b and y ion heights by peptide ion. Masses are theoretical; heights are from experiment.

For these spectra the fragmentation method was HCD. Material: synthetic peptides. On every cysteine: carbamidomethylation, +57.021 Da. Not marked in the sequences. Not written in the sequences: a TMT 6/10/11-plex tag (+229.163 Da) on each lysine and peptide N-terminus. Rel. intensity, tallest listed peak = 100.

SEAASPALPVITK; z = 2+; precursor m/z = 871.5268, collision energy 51
317.202	39	b_1
376.276	16	y_1
446.245	100	b_2
477.323	16	y_2
517.282	72	b_3
588.319	47	b_4
590.407	6	y_3
675.351	34	b_5
689.476	1	y_4
772.404	4	b_6
786.529	3	y_5
843.441	8	b_7

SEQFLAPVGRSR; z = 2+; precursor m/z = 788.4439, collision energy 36
175.119	58	y_1
262.151	18	y_2
317.202	45	b_1
418.252	26	y_3
446.245	58	b_2
475.274	11	y_4
565.825	18	y_10²⁺
574.303	61	b_3
657.872	34	b_10²⁺
671.395	34	y_6
701.388	37	b_11²⁺
721.372	76	b_4
742.432	29	y_7
834.456	82	b_5
855.516	11	y_8
905.493	100	b_6
1002.584	21	y_9
1101.614	13	b_8

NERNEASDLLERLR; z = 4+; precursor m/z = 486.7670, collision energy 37
175.119	17	y_1
222.656	13	y_3²⁺
287.177	2	y_4²⁺
288.203	5	y_2
315.182	8	b_3²⁺
343.719	4	y_5²⁺
344.213	6	b_1
358.208	2	y_9³⁺
372.204	3	b_4²⁺
400.261	89	y_6²⁺
436.725	10	b_5²⁺
444.304	1	y_3
457.775	4	y_7²⁺
472.243	6	b_6²⁺
473.256	9	b_2
491.271	9	y_12³⁺
501.291	15	y_8²⁺
515.759	5	b_7²⁺
534.285	1	y_13³⁺
536.809	15	y_9²⁺
552.955	10	b_12³⁺
573.273	100	b_8²⁺
590.650	4	b_13³⁺
601.330	4	y_10²⁺
629.815	13	b_9²⁺
658.352	5	y_11²⁺
750.878	2	b_11²⁺

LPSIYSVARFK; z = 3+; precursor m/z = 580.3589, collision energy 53
343.254	100	b_1
375.745	1	y_4²⁺
376.276	40	y_1
440.307	8	b_2
523.344	28	y_2
527.339	48	b_3
550.327	1	y_7²⁺
606.869	1	y_8²⁺
640.423	19	b_4
698.911	2	y_10²⁺
750.482	2	y_4
803.486	4	b_5
890.518	2	b_6
936.583	3	y_6
1099.646	3	y_7
1299.762	2	y_9

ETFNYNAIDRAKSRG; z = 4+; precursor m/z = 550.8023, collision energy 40
301.861	59	y_6³⁺
319.172	4	y_3
359.213	35	b_1
401.577	6	y_9³⁺
452.288	29	y_6²⁺
460.260	100	b_2
493.946	10	y_11³⁺
509.801	4	y_7²⁺
531.960	4	y_12³⁺
566.343	16	y_8²⁺
580.983	4	y_13³⁺
601.862	25	y_9²⁺
607.329	69	b_3
614.666	10	y_14³⁺
658.883	39	y_10²⁺
721.372	96	b_4
740.415	20	y_11²⁺
797.437	20	y_12²⁺
870.971	12	y_13²⁺
884.435	14	b_5
921.495	16	y_14²⁺
998.478	6	b_6
1297.626	6	b_9

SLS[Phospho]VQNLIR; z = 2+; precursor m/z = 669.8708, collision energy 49
175.119	100	y_1
288.203	14	y_2
317.202	51	b_1
401.287	10	y_3
430.286	25	b_2
515.330	8	y_4
643.389	6	y_5
742.457	6	y_6

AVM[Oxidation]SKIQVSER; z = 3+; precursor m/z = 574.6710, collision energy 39
175.119	100	y_1
301.207	37	b_1
304.162	7	y_2
391.194	10	y_3
400.276	26	b_2
490.262	9	y_4
496.304	19	b_5²⁺
544.835	42	y_7²⁺
588.351	22	y_8²⁺
616.875	25	b_7²⁺
618.321	10	y_5
661.869	1	y_9²⁺
666.410	7	b_8²⁺
709.926	4	b_9²⁺
711.403	4	y_10²⁺
731.405	9	y_6
774.447	7	b_10²⁺

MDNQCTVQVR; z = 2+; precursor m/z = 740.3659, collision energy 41
175.119	100	y_1
274.187	18	y_2
361.211	38	b_1
402.246	16	y_3
476.238	82	b_2
501.314	18	y_4
590.281	40	b_3
602.362	15	y_5
718.339	55	b_4
762.393	17	y_6
878.370	33	b_5
890.451	12	y_7
979.417	39	b_6
1004.494	80	y_8
1078.486	16	b_7
1119.521	22	y_9
1206.544	10	b_8

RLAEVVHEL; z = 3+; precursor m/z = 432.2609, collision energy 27
132.102	4	y_1
261.145	3	y_2
350.221	6	b_4²⁺
398.203	4	y_3
399.755	14	b_5²⁺
449.290	100	b_6²⁺
517.819	73	b_7²⁺
582.340	9	b_8²⁺
699.435	1	b_4
798.503	4	b_5
897.572	16	b_6